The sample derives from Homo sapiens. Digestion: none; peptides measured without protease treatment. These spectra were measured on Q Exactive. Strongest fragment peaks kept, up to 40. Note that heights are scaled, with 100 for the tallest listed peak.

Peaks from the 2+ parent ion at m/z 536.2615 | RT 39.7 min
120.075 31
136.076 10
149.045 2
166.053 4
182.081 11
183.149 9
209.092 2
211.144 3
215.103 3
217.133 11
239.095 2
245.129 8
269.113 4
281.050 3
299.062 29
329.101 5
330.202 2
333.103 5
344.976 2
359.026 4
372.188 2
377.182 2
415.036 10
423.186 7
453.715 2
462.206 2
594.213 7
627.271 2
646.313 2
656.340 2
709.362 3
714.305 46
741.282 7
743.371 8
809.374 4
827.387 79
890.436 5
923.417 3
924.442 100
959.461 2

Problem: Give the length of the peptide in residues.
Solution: Residues: 9.

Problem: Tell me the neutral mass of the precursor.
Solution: The m/z less the proton mass (1.00728), all multiplied by 2, is 1070.508 Da.

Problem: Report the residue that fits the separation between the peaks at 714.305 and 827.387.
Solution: gap=113.082; residue=leucine or isoleucine (L/I); residue mass=113.084

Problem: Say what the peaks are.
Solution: {"y1+": 182.081, "y2+": 269.113, "y5+": 627.271, "y6+": 714.305, "y7+": 827.387, "y8+": 924.442, "b2+": 245.129, "b8+": 890.436, "y7-H2O+": 809.374, "y8-H2O++": 453.715, "a2+": 217.133, "PL-CO internal": 183.149, "PL internal": 211.144, "PLSRDS internal": 656.340, "imm. Y": 136.076}

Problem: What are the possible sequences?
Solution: FPLSRDSSY 99%

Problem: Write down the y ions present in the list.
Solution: y1, y2, y5, y6, y7 and y8.

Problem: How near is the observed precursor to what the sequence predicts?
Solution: From the calculated m/z, 536.2589, an error of +4.8 ppm follows.